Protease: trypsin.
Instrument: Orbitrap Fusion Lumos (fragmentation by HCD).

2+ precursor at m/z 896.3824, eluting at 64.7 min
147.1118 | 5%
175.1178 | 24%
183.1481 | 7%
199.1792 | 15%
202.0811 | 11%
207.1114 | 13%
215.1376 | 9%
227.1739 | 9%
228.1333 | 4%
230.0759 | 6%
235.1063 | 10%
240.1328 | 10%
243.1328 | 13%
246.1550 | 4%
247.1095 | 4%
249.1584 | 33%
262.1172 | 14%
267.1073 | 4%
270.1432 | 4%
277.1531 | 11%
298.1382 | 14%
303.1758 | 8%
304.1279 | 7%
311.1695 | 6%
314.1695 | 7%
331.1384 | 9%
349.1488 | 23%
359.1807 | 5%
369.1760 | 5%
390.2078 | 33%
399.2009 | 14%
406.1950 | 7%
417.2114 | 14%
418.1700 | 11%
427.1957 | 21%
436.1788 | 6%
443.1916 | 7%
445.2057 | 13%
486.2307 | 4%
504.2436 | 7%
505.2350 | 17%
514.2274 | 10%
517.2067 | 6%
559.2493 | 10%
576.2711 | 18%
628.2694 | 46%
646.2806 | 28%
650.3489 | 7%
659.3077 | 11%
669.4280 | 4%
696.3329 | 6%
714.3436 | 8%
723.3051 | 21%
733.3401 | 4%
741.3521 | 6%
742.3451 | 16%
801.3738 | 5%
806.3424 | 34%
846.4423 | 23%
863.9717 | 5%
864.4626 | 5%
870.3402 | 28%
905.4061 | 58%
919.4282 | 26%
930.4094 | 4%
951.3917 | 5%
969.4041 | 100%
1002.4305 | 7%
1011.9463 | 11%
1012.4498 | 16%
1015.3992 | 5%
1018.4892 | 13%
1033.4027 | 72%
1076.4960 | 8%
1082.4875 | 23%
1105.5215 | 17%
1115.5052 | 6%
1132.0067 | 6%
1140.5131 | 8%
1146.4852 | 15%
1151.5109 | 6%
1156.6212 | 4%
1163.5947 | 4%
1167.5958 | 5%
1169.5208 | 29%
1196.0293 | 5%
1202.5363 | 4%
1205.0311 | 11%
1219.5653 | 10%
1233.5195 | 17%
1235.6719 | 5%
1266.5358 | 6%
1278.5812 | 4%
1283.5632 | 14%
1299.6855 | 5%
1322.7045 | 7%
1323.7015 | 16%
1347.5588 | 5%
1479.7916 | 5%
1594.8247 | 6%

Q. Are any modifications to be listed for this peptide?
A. Yes. What should be reported: cyclisation to pyroglutamate on the N-terminus, oxidation on M9 and oxidation on M10.

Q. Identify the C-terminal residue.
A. It is arginine (R).

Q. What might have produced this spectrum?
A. (pyro)-QVSFNSIYM(ox)M(ox)ADSGAR (secure)

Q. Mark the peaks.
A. [(969.4041, "y9-CH4SO+"), (1033.4027, "y9+"), (905.4061, "b8-NH3+"), (628.2694, "b6-H2O+"), (806.3424, "y8-CH4SO+"), (390.2078, "y4+"), (1169.5208, "y11-CH4SO+"), (870.3402, "y8+"), (646.2806, "b6+"), (175.1178, "y1+"), (1082.4875, "y10-CH4SO+"), (349.1488, "internal SFN"), (427.1957, "b4-H2O+"), (723.3051, "y7+"), (576.2711, "y6+"), (1233.5195, "y11+"), (505.2350, "y5+"), (1146.4852, "y10+"), (417.2114, "a4+"), (1283.5632, "y12-CH4SO+"), (298.1382, "b3+"), (445.2057, "b4+"), (659.3077, "y7-CH4SO+"), (559.2493, "b5+"), (331.1384, "internal SFN-H2O"), (303.1758, "y3+"), (741.3521, "b7-H2O+"), (436.1788, "internal SFNS"), (517.2067, "y9++"), (1347.5588, "y12+"), (1015.3992, "y9-H2O+"), (246.1550, "y2+"), (270.1432, "a3+")]

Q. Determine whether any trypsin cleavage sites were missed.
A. Count: 0.

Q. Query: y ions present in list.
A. y1, y2, y3, y4, y5, y6, y7, y8, y9, y10, y11 and y12.

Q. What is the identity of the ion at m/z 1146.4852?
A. You are looking at y10+ at m/z 1146.4852, which corresponds to the last 10 residues (IYMMADSGAR), charge 1+.